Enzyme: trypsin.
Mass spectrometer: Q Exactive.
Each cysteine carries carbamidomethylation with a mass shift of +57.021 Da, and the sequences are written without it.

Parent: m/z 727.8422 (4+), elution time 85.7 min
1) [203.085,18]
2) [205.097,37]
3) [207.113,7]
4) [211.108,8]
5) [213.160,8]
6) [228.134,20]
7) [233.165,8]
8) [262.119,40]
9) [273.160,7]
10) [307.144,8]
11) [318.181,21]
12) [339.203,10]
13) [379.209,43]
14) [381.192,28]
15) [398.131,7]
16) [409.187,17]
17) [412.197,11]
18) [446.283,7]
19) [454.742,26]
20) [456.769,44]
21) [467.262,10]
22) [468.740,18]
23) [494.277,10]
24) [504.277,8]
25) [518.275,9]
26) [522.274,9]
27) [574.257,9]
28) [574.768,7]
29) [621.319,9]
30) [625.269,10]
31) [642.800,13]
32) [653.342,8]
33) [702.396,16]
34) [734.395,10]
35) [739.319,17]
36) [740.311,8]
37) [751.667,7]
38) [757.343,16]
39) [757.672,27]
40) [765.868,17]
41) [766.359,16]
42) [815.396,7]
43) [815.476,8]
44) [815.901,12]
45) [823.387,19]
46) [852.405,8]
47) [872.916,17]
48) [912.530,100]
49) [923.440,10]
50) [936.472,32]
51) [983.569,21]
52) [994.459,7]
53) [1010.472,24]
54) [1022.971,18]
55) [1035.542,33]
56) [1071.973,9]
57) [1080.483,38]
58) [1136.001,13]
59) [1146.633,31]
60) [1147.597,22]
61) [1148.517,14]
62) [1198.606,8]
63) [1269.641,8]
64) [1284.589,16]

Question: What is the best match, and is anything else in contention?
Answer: GFGFIVQDGGGEDVFVHHSAINMDGFR (confidence 0.99)

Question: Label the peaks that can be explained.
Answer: b2 205.097 | b3 262.119 | GFI internal 318.181 | y3 379.209 | a4 381.192 | b4 409.187 | a5 494.277 | b5 522.274 | y11++ 642.800 | y6 739.319 | y13++ 765.868 | y14++ 815.396 | y14++ M+1 815.901 | y7 852.405 | y15++ 872.916 | y8 923.440 | y18++ 994.459 | y9 1010.472 | y19++ 1022.971 | y20-NH3++ 1071.973 | y20++ 1080.483 | y21-NH3++ 1136.001 | y11 1284.589